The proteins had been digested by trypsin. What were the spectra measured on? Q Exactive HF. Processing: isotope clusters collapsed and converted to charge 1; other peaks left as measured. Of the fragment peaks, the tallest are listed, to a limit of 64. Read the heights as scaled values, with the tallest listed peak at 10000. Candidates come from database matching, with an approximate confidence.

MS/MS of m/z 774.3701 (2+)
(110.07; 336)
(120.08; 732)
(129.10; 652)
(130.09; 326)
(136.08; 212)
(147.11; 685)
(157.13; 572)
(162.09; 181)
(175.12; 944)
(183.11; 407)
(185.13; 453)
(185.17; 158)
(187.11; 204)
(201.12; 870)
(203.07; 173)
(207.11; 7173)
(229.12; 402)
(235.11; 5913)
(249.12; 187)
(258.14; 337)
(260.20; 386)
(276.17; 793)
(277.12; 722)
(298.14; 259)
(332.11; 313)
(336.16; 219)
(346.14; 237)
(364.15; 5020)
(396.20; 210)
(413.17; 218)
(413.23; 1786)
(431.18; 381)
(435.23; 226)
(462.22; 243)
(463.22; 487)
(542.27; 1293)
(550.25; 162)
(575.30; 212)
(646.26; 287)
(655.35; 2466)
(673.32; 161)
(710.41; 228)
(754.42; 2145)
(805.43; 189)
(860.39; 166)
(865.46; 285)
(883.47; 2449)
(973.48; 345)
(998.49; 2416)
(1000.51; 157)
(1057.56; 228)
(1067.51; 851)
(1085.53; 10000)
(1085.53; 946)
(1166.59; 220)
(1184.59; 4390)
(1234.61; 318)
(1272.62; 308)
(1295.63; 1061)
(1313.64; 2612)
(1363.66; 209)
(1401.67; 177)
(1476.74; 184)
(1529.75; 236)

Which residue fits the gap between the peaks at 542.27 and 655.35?
Observed difference: 113.08. Matching residue: leucine or isoleucine (L/I). Residue mass: 113.08.

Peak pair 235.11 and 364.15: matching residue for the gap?
Taking the difference yields 129.04, in agreement with glutamate (E), residue mass 129.04.

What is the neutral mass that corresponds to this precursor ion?
(m/z − 1.00728) × 2 = 1546.726 Da.

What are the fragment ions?
175.12	y1 +R
276.17	y2 +T
413.23	y3 +H
542.27	y4 +E
655.35	y5 +L
754.42	y6 +V
883.47	y7 +E
998.49	y8 +D
1085.53	y9 +S
1184.59	y10 +V
1313.64	y11 +E
235.11	b2 +SF
364.15	b3 +E
463.22	b4 +V
550.25	b5 +S
396.20	y3-NH3
865.46	y7-H2O
1067.51	y9-H2O
1166.59	y10-H2O
1295.63	y11-H2O
346.14	b3-H2O
207.11	a2
336.16	a3
435.23	a4
187.11	internal-VS
201.12	internal-EV-CO
203.07	internal-SD
229.12	internal-EV
249.12	internal-FE-CO
277.12	internal-FE
332.11	internal-SDE
431.18	internal-EVSD
110.07	immonium H
120.08	immonium F

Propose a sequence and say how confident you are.
1) SFEVSDEVLEHTR | 99%

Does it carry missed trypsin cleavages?
None.